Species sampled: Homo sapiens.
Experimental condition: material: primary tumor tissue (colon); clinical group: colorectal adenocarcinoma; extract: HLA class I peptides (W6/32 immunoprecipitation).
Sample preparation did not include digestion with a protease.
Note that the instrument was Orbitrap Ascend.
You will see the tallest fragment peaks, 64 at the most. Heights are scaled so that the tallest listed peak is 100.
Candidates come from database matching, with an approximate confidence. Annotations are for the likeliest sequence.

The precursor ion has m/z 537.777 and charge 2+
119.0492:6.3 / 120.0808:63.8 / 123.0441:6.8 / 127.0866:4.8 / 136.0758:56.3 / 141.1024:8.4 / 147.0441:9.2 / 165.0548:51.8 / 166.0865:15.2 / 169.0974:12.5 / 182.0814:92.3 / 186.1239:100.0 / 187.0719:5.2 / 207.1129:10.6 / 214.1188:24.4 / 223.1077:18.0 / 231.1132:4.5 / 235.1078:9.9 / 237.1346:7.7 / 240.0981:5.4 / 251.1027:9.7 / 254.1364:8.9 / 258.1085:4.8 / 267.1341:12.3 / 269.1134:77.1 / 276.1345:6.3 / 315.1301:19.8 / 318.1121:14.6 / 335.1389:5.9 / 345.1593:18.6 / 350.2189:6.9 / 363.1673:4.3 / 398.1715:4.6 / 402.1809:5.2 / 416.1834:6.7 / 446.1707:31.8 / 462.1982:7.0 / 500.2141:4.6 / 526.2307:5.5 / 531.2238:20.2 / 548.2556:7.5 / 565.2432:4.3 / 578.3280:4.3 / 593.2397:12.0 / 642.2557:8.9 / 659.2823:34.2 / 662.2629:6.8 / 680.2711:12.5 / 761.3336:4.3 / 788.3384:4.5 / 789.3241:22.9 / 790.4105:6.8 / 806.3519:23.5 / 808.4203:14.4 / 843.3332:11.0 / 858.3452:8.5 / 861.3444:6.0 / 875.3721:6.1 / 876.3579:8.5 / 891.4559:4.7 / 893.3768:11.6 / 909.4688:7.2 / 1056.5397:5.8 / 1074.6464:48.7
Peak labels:
166.0865: y1
267.1341: y2
237.1346: b2
350.2189: b3
578.3280: b5
808.4203: b7
909.4688: b8
790.4105: b7-H2O
891.4559: b8-H2O
120.0808: immonium F
Top hit: VHILDTETF (prob. 90%)
Bond coverage: 5 of 8
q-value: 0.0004
Probably co-isolated: NVMGEQFSY/2 at m/z 537.73, with y1 182.0814, b2 214.1188, y2 269.1134, b3 345.1593, b4 402.1809, y3 416.1834, b5 531.2238, b6 659.2823, b7 806.3519, y7 861.3444, b8 893.3768